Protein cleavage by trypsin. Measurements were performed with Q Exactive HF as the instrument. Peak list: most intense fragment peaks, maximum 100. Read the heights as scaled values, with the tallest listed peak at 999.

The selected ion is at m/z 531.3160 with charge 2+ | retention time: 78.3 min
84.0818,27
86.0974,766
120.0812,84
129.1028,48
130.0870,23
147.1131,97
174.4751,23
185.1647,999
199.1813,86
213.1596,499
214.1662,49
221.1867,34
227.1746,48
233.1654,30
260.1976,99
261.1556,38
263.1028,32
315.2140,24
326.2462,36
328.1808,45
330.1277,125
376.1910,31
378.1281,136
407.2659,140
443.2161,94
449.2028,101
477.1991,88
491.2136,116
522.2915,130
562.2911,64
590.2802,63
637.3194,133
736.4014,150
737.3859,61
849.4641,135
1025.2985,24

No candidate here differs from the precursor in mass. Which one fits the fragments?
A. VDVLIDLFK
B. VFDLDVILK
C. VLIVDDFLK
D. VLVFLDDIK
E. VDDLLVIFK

It's C: VLIVDDFLK. Matched b and y ions: 3 for A, 3 for B, 8 for C, 4 for D and 4 for E.

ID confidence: almost certain
Marked peaks: 147.1131 [y1] | 260.1976 [y2] | 407.2659 [y3] | 522.2915 [y4] | 637.3194 [y5] | 849.4641 [y7] | 213.1596 [b2] | 326.2462 [b3] | 129.1028 [y1-H2O] | 130.0870 [y1-NH3] | 185.1647 [a2] | 199.1813 [LI-CO internal] | 227.1746 [LI internal] | 263.1028 [DF internal] | 330.1277 [VDD internal] | 378.1281 [DDF internal] | 443.2161 [IVDD internal] | 477.1991 [VDDF internal] | 491.2136 [DDFL internal] | 84.0818 [immonium K-NH3] | 86.0974 [immonium L/I] | 120.0812 [immonium F]